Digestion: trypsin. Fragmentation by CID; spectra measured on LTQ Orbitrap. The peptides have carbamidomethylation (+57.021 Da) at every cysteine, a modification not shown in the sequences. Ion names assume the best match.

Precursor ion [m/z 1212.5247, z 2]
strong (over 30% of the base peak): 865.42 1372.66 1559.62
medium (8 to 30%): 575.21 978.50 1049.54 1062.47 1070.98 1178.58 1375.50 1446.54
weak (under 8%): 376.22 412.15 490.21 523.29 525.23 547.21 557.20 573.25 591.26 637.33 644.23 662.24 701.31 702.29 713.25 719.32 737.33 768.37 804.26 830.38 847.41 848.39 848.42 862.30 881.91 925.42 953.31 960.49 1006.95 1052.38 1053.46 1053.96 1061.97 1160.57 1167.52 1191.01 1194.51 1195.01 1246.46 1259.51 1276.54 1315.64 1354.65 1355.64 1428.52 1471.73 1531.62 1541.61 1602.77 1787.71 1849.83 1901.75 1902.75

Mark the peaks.
y3 at 376.22 | b4 at 412.15 | internal-PMNF at 490.21 | y4 at 523.29 | a5 at 547.21 | b5-H2O at 557.20 | b5 at 575.21 | internal-PMNFT at 591.26 | y5 at 637.33 | b6-H2O at 644.23 | b6 at 662.24 | internal-PMNFTQ at 719.32 | y6 at 768.37 | b7-H2O at 804.26 | y7-H2O at 847.41 | y7-NH3 at 848.39 | y7 at 865.42 | y15(2+) at 881.91 | y16(2+) at 925.42 | b8 at 953.31 | y8-H2O at 960.49 | y8 at 978.50 | y17(2+) at 1006.95 | y9 at 1049.54 | b9 at 1052.38 | y18-H2O(2+) at 1061.97 | y18-NH3(2+) at 1062.47 | y18(2+) at 1070.98 | y10-H2O at 1160.57 | y10 at 1178.58 | b11 at 1246.46 | y11 at 1315.64 | y12-H2O at 1354.65 | y12-NH3 at 1355.64 | y12 at 1372.66 | b12 at 1375.50 | b13-H2O at 1428.52 | b13 at 1446.54 | y13 at 1471.73 | a14 at 1531.62 | b14-H2O at 1541.61 | b14 at 1559.62 | y14 at 1602.77 | b16 at 1787.71 | y16 at 1849.83 | b17 at 1901.75 | b17 iso1 at 1902.75

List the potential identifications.
[Gln->pyro-Glu]-QGDQYSCMVGHEALPMNFTQK
Estimated confidence: 99%

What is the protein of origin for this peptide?
Ig alpha chain C region (P01878), residues 298 to 318 (not unique: other genes encoding it, 5).

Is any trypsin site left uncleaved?
Zero.

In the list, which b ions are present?
b4, b5, b6, b8, b9, b11, b12, b13, b14, b16 and b17.

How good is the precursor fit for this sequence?
Calculated m/z: 1212.5245; error: +0.2 ppm.